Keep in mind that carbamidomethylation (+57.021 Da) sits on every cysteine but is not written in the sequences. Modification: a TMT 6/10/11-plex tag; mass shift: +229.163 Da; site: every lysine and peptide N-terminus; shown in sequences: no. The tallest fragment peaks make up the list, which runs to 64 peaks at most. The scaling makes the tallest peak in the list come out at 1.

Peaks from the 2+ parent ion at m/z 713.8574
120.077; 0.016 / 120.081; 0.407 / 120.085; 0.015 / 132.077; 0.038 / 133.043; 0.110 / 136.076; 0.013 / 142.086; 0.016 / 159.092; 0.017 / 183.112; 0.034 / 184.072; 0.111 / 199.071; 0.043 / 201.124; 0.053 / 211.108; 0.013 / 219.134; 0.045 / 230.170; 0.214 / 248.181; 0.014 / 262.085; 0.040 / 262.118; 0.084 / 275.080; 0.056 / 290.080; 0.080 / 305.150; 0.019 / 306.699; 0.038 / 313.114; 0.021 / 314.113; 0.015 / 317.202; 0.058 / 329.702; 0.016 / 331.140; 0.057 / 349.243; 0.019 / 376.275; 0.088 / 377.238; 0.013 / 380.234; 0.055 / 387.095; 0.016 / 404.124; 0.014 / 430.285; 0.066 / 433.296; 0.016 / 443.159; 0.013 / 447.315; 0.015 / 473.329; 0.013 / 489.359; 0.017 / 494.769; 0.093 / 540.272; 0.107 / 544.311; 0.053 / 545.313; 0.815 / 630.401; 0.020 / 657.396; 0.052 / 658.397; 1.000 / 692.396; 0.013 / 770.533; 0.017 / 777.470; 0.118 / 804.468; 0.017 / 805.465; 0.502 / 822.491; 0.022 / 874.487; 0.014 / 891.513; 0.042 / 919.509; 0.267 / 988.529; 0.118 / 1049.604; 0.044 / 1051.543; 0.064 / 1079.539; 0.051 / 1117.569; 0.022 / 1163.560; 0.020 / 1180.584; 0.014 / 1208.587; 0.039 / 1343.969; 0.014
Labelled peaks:
y2 +VT	219.134
b1 +S	317.202
b2 +L	430.285
b3 +D	545.313
b4 +L	658.397
b5 +F	805.465
b6 +N	919.509
b7 +C	1079.539
b8 +E	1208.587
y2-18	201.124
a4	630.401
a5	777.470
a6	891.513
a7	1051.543
a8	1180.584
internal-CE-28	262.085
internal-FN	262.118
internal-NC	275.080
internal-CE	290.080
internal-NCE	404.124
immonium F	120.081
immonium C(cam)	133.043
tag ion	230.170
Ranked matches:
1) SLDLFNCEVT	99%
Mods: only the fixed ones | Calculated mass: 1425.7013 Da | Precursor mass error: -0.7 ppm | Matched intensity: 75% | Specificity: one end was not made by the enzyme | Residues the ladder does not order: V9-T10

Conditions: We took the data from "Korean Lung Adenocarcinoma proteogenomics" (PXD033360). This one is from Homo sapiens. Sample conditions: material: lung tissue; clinical group: never-smoker lung adenocarcinoma without EGFR or ALK alteration; extract: tryptic peptides, high-pH reversed-phase fraction, global proteome; fraction: 12. Proteins were proteolysed with trypsin. Setup: Q Exactive, HCD.